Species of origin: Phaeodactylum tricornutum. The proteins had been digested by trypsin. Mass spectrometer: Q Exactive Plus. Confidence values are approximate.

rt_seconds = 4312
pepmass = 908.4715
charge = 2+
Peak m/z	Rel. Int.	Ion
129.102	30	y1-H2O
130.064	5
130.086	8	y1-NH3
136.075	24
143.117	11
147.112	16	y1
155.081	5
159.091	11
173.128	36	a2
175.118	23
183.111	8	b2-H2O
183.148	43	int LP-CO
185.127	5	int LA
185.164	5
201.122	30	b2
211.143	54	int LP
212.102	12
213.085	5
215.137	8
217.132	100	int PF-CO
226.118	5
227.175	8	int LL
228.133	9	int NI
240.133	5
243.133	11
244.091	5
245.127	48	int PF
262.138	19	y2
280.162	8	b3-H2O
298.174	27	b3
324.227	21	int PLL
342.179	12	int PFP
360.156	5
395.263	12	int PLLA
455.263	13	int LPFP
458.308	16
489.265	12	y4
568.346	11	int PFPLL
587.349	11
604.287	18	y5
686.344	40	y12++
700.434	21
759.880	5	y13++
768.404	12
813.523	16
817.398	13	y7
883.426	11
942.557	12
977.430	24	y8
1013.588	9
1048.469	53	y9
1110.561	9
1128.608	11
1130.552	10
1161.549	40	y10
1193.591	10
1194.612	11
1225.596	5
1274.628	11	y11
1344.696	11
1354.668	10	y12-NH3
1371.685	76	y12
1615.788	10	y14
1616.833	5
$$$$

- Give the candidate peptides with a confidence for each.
  SLPFPLLAC(cam)NVDNIDK (firm, 99%)

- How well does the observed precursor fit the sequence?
  The m/z should be 908.4691 in theory, so the error is +2.6 ppm.

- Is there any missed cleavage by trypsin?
  Count: 0.

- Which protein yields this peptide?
  CSC1/OSCA1-like cytosolic domain-containing protein (PHATRDRAFT_43746, B7FTB6), residues 847 to 862.

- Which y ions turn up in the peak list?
  y1, y2, y4, y5, y7, y8, y9, y10, y11, y12, y13 and y14.